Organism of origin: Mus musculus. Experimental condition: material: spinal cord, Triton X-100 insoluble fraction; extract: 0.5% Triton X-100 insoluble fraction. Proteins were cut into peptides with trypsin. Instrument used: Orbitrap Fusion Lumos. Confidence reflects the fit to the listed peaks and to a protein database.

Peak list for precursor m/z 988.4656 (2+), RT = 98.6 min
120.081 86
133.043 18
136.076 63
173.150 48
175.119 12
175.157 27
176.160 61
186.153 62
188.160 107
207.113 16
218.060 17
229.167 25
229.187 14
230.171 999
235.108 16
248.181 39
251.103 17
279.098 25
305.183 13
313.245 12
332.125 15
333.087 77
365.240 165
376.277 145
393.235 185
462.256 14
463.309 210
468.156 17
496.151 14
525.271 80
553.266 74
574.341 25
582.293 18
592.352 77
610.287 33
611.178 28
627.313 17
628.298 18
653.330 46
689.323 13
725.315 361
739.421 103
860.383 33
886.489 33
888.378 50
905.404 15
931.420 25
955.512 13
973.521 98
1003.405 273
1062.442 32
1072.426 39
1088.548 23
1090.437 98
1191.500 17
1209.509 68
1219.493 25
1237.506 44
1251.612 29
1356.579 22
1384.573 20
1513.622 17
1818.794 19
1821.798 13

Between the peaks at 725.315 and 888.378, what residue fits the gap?
The gap is 163.063, which matches tyrosine (Y), residue mass 163.063.

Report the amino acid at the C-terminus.
Residue: lysine (K).

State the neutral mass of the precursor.
The expression (m/z − 1.00728) × 2 evaluates to 1974.917 Da.

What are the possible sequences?
(+229.16)-YC(+57.02)GDYDSFFESK(+229.16), 0.99

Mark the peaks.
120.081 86 immonium F
133.043 18 immonium C(cam)
136.076 63 immonium Y
173.150 48 ?
175.119 12 ?
175.157 27 ?
176.160 61 ?
186.153 62 ?
188.160 107 ?
207.113 16 internal SF-CO
218.060 17 internal C(+57.02)G
229.167 25 ?
229.187 14 ?
230.171 999 tag ion
235.108 16 internal SF
248.181 39 ?
251.103 17 internal DY-CO
279.098 25 internal DY
305.183 13 ?
313.245 12 ?
332.125 15 ?
333.087 77 internal C(+57.02)GD
365.240 165 a(1)
376.277 145 y(1)
393.235 185 b(1)
462.256 14 ?
463.309 210 y(2)
468.156 17 ?
496.151 14 internal C(+57.02)GDY
525.271 80 a(2)
553.266 74 b(2)
574.341 25 y(3)-H2O
582.293 18 a(3)
592.352 77 y(3)
610.287 33 b(3)
611.178 28 ?
627.313 17 ?
628.298 18 ?
653.330 46 ?
689.323 13 ?
725.315 361 b(4)
739.421 103 y(4)
860.383 33 a(5)
886.489 33 y(5)
888.378 50 b(5)
905.404 15 ?
931.420 25 ?
955.512 13 y(6)-H2O
973.521 98 y(6)
1003.405 273 b(6)
1062.442 32 a(7)
1072.426 39 b(7)-H2O
1088.548 23 y(7)
1090.437 98 b(7)
1191.500 17 ?
1209.509 68 a(8)
1219.493 25 b(8)-H2O
1237.506 44 b(8)
1251.612 29 y(8)
1356.579 22 a(9)
1384.573 20 b(9)
1513.622 17 b(10)
1818.794 19 ?
1821.798 13 ?

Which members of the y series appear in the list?
y1, y2, y3, y4, y5, y6, y7 and y8.

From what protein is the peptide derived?
SH3 domain-binding glutamic acid-rich-like protein 2 (Sh3bgrl2, Q8BG73), residues 75 to 86.

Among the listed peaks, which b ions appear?
b1, b2, b3, b4, b5, b6, b7, b8, b9 and b10.

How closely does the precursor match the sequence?
Theoretical m/z = 988.4610, thus error = +4.6 ppm.